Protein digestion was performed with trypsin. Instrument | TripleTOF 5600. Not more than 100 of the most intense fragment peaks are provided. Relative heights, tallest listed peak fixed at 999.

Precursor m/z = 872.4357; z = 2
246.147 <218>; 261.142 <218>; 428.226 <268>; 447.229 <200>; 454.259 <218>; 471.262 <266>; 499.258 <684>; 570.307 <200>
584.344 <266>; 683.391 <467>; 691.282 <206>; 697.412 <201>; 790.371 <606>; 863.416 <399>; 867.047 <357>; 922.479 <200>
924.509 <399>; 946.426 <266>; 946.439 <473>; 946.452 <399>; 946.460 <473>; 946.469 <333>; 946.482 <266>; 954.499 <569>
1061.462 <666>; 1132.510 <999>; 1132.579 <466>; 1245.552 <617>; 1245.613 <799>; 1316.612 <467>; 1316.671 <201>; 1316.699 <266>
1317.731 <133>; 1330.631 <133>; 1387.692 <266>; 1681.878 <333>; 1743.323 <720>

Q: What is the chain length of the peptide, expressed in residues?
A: It contains 17 residues.

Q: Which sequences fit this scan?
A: WGLAALADGVVDESNAR (0.99)

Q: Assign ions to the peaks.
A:
246.147 y2
428.226 b4
447.229 y4
471.262 a5
499.258 b5
683.391 b7
691.282 y6
790.371 y7
863.416 prec-H2O 2+
946.460 y9
954.499 b10
1061.462 y10
1132.510 y11
1245.613 y12
1316.671 y13
1387.692 y14